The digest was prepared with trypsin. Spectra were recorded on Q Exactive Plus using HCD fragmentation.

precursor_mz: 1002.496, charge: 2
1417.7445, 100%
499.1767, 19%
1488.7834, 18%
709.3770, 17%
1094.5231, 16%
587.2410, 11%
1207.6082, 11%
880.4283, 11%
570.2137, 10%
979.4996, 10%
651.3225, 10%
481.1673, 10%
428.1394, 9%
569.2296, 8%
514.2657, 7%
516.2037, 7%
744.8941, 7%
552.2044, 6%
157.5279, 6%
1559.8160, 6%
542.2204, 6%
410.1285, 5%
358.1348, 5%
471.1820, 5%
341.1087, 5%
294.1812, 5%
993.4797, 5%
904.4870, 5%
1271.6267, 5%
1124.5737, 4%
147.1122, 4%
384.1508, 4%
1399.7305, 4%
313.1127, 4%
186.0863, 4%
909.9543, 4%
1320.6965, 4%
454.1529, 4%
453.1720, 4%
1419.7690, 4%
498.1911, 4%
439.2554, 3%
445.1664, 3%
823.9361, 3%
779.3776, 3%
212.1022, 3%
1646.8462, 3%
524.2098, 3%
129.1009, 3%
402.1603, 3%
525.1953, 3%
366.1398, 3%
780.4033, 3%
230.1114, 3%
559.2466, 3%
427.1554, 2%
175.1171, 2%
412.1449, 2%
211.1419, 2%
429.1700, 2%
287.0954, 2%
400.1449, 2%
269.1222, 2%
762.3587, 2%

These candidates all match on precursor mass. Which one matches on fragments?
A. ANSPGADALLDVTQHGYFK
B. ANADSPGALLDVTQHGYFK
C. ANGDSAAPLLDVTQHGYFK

The answer is C, ANGDSAAPLLDVTQHGYFK.

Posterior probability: 0.98
Assignments: 129.1009 y1-18, 147.1122 y1, 186.0863 b2, 211.1419 int PL, 212.1022 int TQ-18, 230.1114 int TQ, 287.0954 int NGD, 294.1812 y2, 341.1087 b4-17, 358.1348 b4, 427.1554 b5-18, 428.1394 b5-17, 439.2554 int PLLD, 445.1664 b5, 498.1911 b6-18, 499.1767 b6-17, 514.2657 y4, 516.2037 b6, 559.2466 a7, 569.2296 b7-18, 570.2137 b7-17, 587.2410 b7, 651.3225 y5, 709.3770 y12^2+, 744.8941 y13^2+, 762.3587 y6-17, 779.3776 y6, 823.9361 y15^2+, 880.4283 y7, 909.9543 y17^2+, 979.4996 y8, 993.4797 precursor-18^2+, 1094.5231 y9, 1207.6082 y10, 1320.6965 y11, 1399.7305 y12-18, 1417.7445 y12, 1488.7834 y13, 1559.8160 y14, 1646.8462 y15